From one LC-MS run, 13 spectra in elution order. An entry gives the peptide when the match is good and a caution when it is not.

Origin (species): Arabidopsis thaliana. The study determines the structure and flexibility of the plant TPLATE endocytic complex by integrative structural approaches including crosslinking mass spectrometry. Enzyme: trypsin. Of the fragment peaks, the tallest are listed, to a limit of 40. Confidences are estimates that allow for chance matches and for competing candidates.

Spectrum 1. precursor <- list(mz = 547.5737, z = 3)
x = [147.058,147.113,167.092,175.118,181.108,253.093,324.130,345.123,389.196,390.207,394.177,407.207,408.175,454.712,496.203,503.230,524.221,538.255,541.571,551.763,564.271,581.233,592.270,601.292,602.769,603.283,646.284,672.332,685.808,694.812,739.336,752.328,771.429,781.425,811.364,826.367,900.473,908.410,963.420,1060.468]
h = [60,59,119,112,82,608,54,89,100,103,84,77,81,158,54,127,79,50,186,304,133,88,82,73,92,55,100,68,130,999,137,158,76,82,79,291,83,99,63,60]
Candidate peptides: {"HDPSSGPHSFSDNTR": 0.99}
Mass error: +1.1 ppm
Intensity explained: 59%
What each peak is: {"694.812": "y13++", "253.093": "b2+", "826.367": "y7+", "541.571": "precursor-H2O+++", "752.328": "y14++", "739.336": "y6+", "685.808": "y13-H2O++", "175.118": "y1+", "390.207": "y3+", "646.284": "y12++", "602.769": "y11++", "581.233": "b6+", "592.270": "y5+", "408.175": "b8++", "963.420": "y8+", "1060.468": "y9+"}

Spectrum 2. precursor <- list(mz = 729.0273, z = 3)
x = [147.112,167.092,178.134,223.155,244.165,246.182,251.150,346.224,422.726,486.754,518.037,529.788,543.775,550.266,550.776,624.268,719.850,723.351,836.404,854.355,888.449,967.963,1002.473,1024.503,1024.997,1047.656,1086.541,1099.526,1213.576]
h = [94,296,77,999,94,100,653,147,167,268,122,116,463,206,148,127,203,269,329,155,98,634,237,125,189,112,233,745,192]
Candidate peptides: {"HILATNH(cam)QNPPQADDTEVK": 0.35}
What each peak is: {"223.155": "a2+", "1099.526": "y10+", "251.150": "b2+", "967.963": "y17++", "543.775": "b9++", "723.351": "precursor-NH3+++", "486.754": "b8++", "1002.473": "y9+", "1086.541": "b9+", "550.266": "y10++", "1213.576": "y11+", "1024.997": "y18++ M+1", "422.726": "b7++", "346.224": "b3-H2O+", "1024.503": "y18++", "246.182": "y2+", "147.112": "y1+"}

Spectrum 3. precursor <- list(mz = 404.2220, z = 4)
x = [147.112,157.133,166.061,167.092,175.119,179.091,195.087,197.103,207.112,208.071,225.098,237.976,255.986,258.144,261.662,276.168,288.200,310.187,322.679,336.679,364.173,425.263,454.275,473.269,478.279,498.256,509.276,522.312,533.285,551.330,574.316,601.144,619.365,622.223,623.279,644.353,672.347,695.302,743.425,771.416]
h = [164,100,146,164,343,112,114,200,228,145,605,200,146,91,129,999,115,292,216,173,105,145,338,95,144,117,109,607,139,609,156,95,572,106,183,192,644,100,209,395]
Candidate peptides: {"SHPSRPAYVPPHLR": 0.90}
Mass error: +0.2 ppm
Intensity explained: 39%
Specificity: one end was not made by the enzyme
What each peak is: {"672.347": "int(PSRPAY)", "522.312": "y4+", "225.098": "b2+", "619.365": "y5+", "175.119": "y1+", "310.187": "y5++", "197.103": "a2+", "425.263": "y3+", "261.662": "y4++", "498.256": "b9++", "288.200": "y2+"}

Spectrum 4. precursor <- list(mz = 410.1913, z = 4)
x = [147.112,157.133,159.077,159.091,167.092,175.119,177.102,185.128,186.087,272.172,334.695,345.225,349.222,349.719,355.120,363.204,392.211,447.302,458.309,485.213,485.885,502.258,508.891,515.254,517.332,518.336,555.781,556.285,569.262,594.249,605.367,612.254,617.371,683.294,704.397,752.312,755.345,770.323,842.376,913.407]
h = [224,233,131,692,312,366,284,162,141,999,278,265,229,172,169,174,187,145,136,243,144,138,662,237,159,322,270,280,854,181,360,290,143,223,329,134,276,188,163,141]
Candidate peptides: {"LAC(cam)H(cam)SVASWC(cam)HPR": 0.45, "(cam)-LAC(cam)HSVASWC(cam)HPR": 0.30}
Localization is not certain.
What each peak is, taking the likeliest candidate: {"272.172": "y2+", "569.262": "y4+", "159.091": "immonium W", "508.891": "y12+++", "175.119": "y1+", "755.345": "y5+", "485.213": "y11+++", "157.133": "a2+", "355.120": "int(C(cam)H(cam))", "842.376": "y6+", "185.128": "b2+", "913.407": "y7+", "159.077": "int(AS)"}

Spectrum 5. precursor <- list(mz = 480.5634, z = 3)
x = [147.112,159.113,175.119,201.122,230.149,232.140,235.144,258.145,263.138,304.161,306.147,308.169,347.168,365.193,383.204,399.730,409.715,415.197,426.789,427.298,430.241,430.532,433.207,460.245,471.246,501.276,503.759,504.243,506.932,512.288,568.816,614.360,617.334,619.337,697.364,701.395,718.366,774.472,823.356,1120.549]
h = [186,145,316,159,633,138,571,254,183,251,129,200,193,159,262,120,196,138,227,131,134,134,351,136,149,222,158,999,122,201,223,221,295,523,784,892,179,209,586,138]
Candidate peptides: {"LH(cam)GVEDDIAEER": 0.40, "(cam)-LHGVEDDIAEER": 0.35}
Localization is not certain.
What each peak is, taking the likeliest candidate: {"504.243": "y4+", "823.356": "b7+", "433.207": "y3+", "175.119": "y1+", "617.334": "y5+", "304.161": "y2+", "308.169": "b2+", "365.193": "b3+", "415.197": "y3-H2O+"}

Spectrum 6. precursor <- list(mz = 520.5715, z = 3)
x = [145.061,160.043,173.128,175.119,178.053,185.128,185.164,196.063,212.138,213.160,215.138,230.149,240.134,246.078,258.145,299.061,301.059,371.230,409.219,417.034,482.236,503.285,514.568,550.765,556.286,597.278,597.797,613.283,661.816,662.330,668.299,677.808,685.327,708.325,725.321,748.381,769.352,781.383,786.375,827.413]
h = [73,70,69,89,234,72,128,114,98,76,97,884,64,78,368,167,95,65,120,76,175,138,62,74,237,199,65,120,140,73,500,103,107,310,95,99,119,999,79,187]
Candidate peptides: {"GSGEEKE(cam)TEFSFR": 0.50, "GSGEEK(cam)ETEFSFR": 0.10, "GSGEE(cam)KETEFSFR": 0.05, "GSGE(cam)EKETEFSFR": 0.05}
Localization is not certain.
What each peak is, taking the likeliest candidate: {"668.299": "y5-NH3+", "708.325": "y11++", "556.286": "y4+", "409.219": "y3+", "769.352": "y6-NH3+", "685.327": "y5+", "175.119": "y1+", "786.375": "y6+", "550.765": "y8++", "145.061": "b2+", "514.568": "precursor-H2O+++"}

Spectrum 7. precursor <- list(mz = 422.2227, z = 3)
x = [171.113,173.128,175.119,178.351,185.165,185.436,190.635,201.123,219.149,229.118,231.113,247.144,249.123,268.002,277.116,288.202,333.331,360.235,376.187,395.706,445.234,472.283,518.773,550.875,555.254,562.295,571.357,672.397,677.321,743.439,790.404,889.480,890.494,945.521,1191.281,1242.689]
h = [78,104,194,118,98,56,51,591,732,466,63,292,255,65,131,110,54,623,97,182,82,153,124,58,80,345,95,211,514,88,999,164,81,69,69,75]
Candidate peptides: {"VEFVLDSDK(cam)R": 0.75}
What each peak is: {"790.404": "b7+", "219.149": "int(FV-CO)", "360.235": "y2+", "201.123": "a2+", "677.321": "y5+", "229.118": "b2+", "562.295": "y4+", "247.144": "int(FV)", "249.123": "int(EF-CO)", "175.119": "y1+", "395.706": "y6++", "889.480": "y7+", "277.116": "int(EF)", "518.773": "y8++", "376.187": "b3+"}

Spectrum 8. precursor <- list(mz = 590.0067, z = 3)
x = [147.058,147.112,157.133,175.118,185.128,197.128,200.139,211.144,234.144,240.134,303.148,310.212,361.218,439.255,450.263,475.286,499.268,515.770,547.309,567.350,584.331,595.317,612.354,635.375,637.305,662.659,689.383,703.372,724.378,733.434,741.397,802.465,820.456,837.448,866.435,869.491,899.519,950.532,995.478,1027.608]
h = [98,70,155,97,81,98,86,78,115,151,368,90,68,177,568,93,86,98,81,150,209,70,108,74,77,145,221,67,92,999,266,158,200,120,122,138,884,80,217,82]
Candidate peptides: {"(carb)-KMPVLEKPLVDQLSK": 0.65}
What each peak is: {"733.434": "y13++", "899.519": "y8+", "450.263": "y8++", "303.148": "b2+", "741.397": "b6+", "689.383": "y6+", "584.331": "precursor-NH3+++", "439.255": "int(PVLE)", "802.465": "y7+", "567.350": "int(PVLEK)", "869.491": "b7+", "234.144": "y2+", "612.354": "b5+", "197.128": "int(PV)", "475.286": "y4+", "310.212": "int(PVL)", "499.268": "b4+", "1027.608": "y9+", "211.144": "int(PL)", "635.375": "y11++", "147.112": "y1+"}

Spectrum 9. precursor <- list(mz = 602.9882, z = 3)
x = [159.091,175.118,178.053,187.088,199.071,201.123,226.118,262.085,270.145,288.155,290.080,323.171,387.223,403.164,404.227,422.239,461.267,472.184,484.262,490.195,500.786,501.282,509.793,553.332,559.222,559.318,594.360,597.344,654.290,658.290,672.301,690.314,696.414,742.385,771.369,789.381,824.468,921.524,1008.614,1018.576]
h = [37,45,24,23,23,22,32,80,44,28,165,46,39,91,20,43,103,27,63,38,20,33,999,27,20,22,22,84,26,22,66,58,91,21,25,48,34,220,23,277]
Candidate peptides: {"C(cam)ELSSLVPPQVLATHR": 0.99}
Mass error: -1.7 ppm
Intensity explained: 91%
Specificity: one end was not made by the enzyme
What each peak is: {"509.793": "y9++", "1018.576": "y9+", "921.524": "y8+", "290.080": "b2+", "461.267": "y8++", "696.414": "y6+", "403.164": "b3+", "597.344": "y5+", "262.085": "a2+", "672.301": "b6-H2O+", "484.262": "y4+", "690.314": "b6+", "789.381": "b7+", "323.171": "int(PPQ)", "175.118": "y1+", "270.145": "int(LSS-H2O)", "422.239": "int(VPPQ)", "387.223": "int(SSLV)", "490.195": "b4+", "824.468": "y7+", "501.282": "y9-NH3++", "226.118": "int(PQ)", "288.155": "int(LSS)", "472.184": "b4-H2O+", "771.369": "b7-H2O+", "201.123": "int(LS)", "559.222": "b5-H2O+", "500.786": "y9-H2O++", "404.227": "y7-NH3++"}

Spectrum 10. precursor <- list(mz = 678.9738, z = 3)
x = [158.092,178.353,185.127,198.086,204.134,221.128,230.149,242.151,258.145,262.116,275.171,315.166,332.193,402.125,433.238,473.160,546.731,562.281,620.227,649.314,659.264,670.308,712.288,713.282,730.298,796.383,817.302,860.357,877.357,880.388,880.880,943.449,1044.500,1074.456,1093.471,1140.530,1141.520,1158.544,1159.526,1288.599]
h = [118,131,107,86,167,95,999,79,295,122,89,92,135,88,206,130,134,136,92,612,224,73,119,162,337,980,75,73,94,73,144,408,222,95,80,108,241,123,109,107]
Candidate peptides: {"(cam)-TVGGGDDAFNTFFSETGAGK": 0.60}
What each peak is: {"230.149": "a2+", "796.383": "y8+", "649.314": "y7+", "943.449": "y9+", "730.298": "b8+", "258.145": "b2+", "1141.520": "y11-NH3+", "659.264": "b7+", "1044.500": "y10+", "433.238": "y5+", "204.134": "y2+", "880.880": "y18-NH3++", "562.281": "y6+", "332.193": "y4+", "1158.544": "y11+", "262.116": "int(FN)", "712.288": "b8-H2O+", "1140.530": "y11-H2O+", "1288.599": "y12-NH3+", "1074.456": "b11-H2O+", "877.357": "b9+", "315.166": "b3+", "275.171": "y3+", "880.388": "y18-H2O++"}

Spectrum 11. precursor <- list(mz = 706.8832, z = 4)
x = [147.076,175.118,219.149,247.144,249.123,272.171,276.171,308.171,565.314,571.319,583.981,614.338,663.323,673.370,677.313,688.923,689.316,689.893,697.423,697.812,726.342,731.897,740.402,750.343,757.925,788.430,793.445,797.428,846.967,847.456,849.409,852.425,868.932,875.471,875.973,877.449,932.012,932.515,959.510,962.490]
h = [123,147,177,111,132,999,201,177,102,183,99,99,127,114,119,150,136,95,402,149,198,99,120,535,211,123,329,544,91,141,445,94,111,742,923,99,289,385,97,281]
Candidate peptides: {"VAHPLQPH(cam)LVATGTNVGIIVSEFDPR": 0.30}
What each peak is: {"272.171": "y2+", "875.973": "b17++ M+1", "875.471": "b17++", "797.428": "b15++", "750.343": "y6+", "849.409": "y7+", "932.515": "b18++ M+1", "932.012": "b18++", "962.490": "y8+", "308.171": "b3+", "175.118": "y1+", "788.430": "b15-H2O++", "740.402": "b14++", "583.981": "b17+++", "731.897": "b14-NH3++", "689.893": "b13++", "846.967": "b16++"}

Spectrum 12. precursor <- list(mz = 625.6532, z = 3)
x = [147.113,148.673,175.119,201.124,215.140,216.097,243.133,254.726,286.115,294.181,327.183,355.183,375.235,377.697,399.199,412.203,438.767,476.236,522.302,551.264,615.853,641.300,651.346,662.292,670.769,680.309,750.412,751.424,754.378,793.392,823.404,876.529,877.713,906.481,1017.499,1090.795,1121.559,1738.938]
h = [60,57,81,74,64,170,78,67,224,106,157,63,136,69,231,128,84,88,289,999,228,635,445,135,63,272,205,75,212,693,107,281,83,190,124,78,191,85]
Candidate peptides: {"(cam)-NNINQISQILEPC(cam)FK": 0.75}
What each peak is: {"551.264": "y4+", "793.392": "y6+", "641.300": "b5+", "680.309": "y5+", "399.199": "b3+", "286.115": "b2+", "754.378": "b6+", "1121.559": "y9+", "906.481": "y7+", "216.097": "int(SQ)", "662.292": "y5-H2O+", "1017.499": "y8-NH3+", "823.404": "b7-H2O+", "294.181": "y2+", "243.133": "int(LE)", "201.124": "int(IS)", "215.140": "int(LE-CO)", "147.113": "y1+"}

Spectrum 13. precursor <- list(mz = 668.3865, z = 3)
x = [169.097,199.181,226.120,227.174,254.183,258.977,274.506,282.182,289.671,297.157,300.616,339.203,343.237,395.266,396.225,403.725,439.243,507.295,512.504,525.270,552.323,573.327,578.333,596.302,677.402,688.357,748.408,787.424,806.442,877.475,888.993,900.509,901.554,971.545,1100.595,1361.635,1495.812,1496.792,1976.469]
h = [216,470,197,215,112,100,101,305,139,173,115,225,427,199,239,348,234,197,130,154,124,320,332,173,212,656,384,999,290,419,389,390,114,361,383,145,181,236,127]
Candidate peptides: {"LLPAIPQAVEAIVDTEPVK": 0.99}
Mass error: +1.3 ppm
Intensity explained: 70%
Specificity: one end was not made by the enzyme
What each peak is: {"787.424": "y7+", "688.357": "y6+", "199.181": "a2+", "343.237": "y3+", "900.509": "y8+", "888.993": "y17++", "748.408": "y14++", "1100.595": "y10+", "971.545": "y9+", "578.333": "int(PAIPQA)", "573.327": "y5+", "282.182": "int(LPA)", "396.225": "int(PQAV)", "339.203": "int(IPQ)", "169.097": "int(PA)", "227.174": "b2+", "395.266": "b4+", "226.120": "int(PQ)", "507.295": "int(PAIPQ)", "1495.812": "y14+", "297.157": "int(PQA)", "525.270": "int(PQAVE)"}